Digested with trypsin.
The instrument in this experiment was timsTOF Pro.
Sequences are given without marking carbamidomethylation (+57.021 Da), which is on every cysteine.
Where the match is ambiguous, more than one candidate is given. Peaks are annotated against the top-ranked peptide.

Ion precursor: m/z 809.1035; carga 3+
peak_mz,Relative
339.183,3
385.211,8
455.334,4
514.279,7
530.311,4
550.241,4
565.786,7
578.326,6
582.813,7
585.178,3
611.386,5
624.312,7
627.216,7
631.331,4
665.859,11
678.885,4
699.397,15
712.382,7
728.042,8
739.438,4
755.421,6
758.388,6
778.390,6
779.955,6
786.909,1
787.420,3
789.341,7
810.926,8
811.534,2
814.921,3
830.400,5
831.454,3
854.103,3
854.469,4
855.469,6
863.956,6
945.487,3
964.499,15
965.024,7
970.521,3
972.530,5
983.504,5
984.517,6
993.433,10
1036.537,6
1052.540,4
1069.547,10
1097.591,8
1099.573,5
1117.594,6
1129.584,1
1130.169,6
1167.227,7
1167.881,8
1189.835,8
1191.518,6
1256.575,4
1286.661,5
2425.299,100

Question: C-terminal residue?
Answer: That is lysine (K).

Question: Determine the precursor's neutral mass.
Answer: From (m/z − 1.00728) × 3 we get 2424.289 Da.

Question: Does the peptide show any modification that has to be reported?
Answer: No, nothing to report.

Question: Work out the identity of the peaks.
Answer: y5 = 611.386, y6 +Q = 739.438, y7 +D = 854.469, y8 +E = 983.504, y11^2 +LFL = 678.885, y13^2 +DT = 786.909, y15^2 +PG = 863.956, y19^2 = 1099.573, b4 = 455.334, b6 +ED = 699.397, b10 = 1069.547, b17^2 = 964.499, y13-NH3^2 = 778.390, b10-NH3 = 1052.540, b11-H2O^2 = 582.813, precursor = 2425.299

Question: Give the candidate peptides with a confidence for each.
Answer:
#1 KVKVEDPGDTLFLEDQLIHTK, probability 0.99

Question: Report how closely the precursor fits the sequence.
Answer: The calculated m/z equals 809.1040; accordingly, the error equals -0.6 ppm.

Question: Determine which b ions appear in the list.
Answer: b4, b6, b10 and b17.